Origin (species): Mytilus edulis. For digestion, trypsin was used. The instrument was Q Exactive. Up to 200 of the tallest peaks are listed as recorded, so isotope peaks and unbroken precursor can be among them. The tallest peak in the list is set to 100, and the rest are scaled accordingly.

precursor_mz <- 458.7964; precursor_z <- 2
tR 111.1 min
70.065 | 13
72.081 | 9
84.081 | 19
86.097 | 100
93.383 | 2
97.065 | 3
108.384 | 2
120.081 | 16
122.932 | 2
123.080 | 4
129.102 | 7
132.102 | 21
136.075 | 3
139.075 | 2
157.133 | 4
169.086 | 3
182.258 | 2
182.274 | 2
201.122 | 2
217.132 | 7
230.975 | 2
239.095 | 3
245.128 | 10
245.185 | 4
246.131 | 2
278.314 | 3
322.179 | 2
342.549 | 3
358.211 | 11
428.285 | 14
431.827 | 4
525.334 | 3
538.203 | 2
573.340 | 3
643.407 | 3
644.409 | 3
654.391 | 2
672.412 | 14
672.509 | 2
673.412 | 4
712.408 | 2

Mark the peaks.
m/z 132.102: y1 +L
m/z 245.185: y2 +L
m/z 428.285: b4
m/z 525.334: b5 +P
m/z 672.412: b6 +F
m/z 654.391: b6-H2O
m/z 644.409: a6
m/z 201.122: int. SI
m/z 217.132: int. PF-CO
m/z 245.128: int. PF
m/z 358.211: int. PFL
m/z 70.065: Imm-P
m/z 72.081: Imm-V
m/z 84.081: Imm-K-NH3
m/z 86.097: Imm-L/I
m/z 120.081: Imm-F
m/z 246.131: int. PF M+1
m/z 673.412: b6 M+1

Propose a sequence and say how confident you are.
KSIVPFLL (confidence 0.99)

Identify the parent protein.
very-long-chain enoyl-CoA reductase (MEDL_17053, A0A8S3R6L9), residues 297 to 304.

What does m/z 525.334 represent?
m/z 525.334 is assigned as b5, that is, the first 5 residues (KSIVP), charge 1+.